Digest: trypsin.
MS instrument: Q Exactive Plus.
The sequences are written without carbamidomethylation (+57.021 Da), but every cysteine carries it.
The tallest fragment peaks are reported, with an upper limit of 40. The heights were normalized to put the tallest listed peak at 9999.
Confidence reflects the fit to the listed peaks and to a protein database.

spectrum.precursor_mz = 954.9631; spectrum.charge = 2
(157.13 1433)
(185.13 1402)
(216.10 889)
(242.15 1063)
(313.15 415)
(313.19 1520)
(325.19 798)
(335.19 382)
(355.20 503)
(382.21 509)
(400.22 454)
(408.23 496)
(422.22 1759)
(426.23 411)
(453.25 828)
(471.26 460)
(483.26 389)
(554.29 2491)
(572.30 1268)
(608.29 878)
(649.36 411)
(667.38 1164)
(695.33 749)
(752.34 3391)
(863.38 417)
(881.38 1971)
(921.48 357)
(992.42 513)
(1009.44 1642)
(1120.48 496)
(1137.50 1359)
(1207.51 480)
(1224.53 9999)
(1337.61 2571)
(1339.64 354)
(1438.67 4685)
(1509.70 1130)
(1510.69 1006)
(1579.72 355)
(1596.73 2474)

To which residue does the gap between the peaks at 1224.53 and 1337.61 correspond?
A gap of 113.08 fits leucine or isoleucine (L/I), residue mass 113.08.

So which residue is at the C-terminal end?
It is lysine (K).

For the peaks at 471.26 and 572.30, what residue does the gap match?
A gap of 101.04 fits threonine (T), residue mass 101.05.

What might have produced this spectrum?
ALQSATISQQEGSGESSTK, 0.99

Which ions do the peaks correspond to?
157.13 is a2 | 185.13 is b2 | 216.10 is internal QS | 242.15 is internal LQ | 313.19 is b3 | 335.19 is y3 | 382.21 is b4-H2O | 400.22 is b4 | 422.22 is y4 | 453.25 is b5-H2O | 471.26 is b5 | 554.29 is b6-H2O | 572.30 is b6 | 608.29 is y6 | 667.38 is b7-H2O | 752.34 is y8 | 863.38 is y9-H2O | 881.38 is y9 | 992.42 is y10-NH3 | 1009.44 is y10 | 1120.48 is y11-NH3 | 1137.50 is y11 | 1207.51 is y12-NH3 | 1224.53 is y12 | 1337.61 is y13 | 1438.67 is y14 | 1509.70 is y15 | 1596.73 is y16

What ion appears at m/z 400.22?
m/z 400.22 represents b4, namely the first 4 residues (ALQS), charge 1+.

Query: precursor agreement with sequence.
The m/z should be 954.9609 in theory, so the error is +2.3 ppm.

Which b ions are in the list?
b2, b3, b4, b5 and b6.

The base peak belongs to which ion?
m/z 1224.53: y12, the last 12 residues (SQQEGSGESSTK), charge 1+.